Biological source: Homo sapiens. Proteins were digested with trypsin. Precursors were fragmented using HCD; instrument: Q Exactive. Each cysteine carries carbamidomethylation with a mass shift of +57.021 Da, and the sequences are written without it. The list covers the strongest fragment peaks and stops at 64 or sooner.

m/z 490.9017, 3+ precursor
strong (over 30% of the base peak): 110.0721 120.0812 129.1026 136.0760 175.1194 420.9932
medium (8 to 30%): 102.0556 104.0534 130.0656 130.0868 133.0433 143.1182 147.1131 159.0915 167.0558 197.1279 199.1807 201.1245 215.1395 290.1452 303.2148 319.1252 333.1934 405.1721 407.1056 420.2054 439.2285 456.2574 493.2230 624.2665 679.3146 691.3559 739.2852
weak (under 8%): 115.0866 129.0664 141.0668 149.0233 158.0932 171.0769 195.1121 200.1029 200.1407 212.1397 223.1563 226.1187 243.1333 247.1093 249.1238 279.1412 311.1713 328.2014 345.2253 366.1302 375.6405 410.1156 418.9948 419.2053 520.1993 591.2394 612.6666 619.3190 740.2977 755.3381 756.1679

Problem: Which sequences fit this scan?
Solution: {"KAQQYLDMCWK": 0.99}

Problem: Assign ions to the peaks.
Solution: {"104.0534": "immonium M", "129.1026": "y1-H2O", "130.0868": "y1-NH3", "133.0433": "immonium C(cam)", "136.0760": "immonium Y", "147.1131": "y1", "159.0915": "immonium W", "200.1407": "b2", "311.1713": "b3-NH3", "328.2014": "b3", "333.1934": "y2", "407.1056": "int(DMC)", "439.2285": "b4-NH3", "456.2574": "b4", "493.2230": "y3", "619.3190": "b5", "624.2665": "y4", "739.2852": "y5"}

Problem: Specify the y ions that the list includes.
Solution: y1, y2, y3, y4 and y5.

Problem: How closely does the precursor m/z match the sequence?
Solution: With a calculated m/z of 490.9005, the error comes to +2.5 ppm.

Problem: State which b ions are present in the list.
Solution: b2, b3, b4 and b5.